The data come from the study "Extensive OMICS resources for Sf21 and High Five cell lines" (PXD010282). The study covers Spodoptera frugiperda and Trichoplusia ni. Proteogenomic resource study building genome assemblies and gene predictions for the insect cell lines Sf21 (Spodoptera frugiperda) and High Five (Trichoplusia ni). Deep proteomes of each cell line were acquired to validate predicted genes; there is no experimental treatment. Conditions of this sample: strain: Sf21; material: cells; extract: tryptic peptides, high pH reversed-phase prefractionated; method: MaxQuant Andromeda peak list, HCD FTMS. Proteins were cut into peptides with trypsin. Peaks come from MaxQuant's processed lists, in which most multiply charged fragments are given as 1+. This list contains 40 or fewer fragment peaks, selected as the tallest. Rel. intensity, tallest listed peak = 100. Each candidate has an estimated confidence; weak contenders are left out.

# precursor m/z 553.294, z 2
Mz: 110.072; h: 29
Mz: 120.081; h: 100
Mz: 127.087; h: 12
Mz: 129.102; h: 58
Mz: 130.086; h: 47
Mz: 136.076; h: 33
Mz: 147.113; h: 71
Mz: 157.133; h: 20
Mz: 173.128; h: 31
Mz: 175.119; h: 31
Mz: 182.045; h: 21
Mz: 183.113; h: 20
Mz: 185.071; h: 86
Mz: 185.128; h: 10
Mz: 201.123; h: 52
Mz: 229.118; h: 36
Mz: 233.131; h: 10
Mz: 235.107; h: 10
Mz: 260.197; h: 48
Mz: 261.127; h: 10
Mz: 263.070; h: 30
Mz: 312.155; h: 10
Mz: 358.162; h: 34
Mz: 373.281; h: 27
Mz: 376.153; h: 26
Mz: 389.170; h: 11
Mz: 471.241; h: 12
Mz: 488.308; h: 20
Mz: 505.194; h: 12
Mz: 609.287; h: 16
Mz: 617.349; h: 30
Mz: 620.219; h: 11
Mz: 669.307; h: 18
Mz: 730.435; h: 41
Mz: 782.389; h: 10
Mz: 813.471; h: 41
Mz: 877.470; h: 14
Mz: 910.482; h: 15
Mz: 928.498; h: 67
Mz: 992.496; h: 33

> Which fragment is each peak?
147.113 y1 +K, 260.197 y2 +L, 373.281 y3 +L, 488.308 y4 +D, 617.349 y5 +E, 730.435 y6 +L, 877.470 y7 +M(+15.99), 992.496 y8 +D, 229.118 b2 +ID, 376.153 b3 +M(+15.99), 129.102 y1-H2O, 130.086 y1-NH3, 813.471 y7-CH4SO, 928.498 y8-CH4SO, 312.155 b3-CH4SO, 669.307 b6-CH4SO, 782.389 b7-CH4SO, 201.123 a2, 358.162 int. LED, 471.241 int. LEDL, 505.194 int. DM(+15.99)LE

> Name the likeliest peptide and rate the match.
#1 IDM(+15.99)LEDLLK, near certain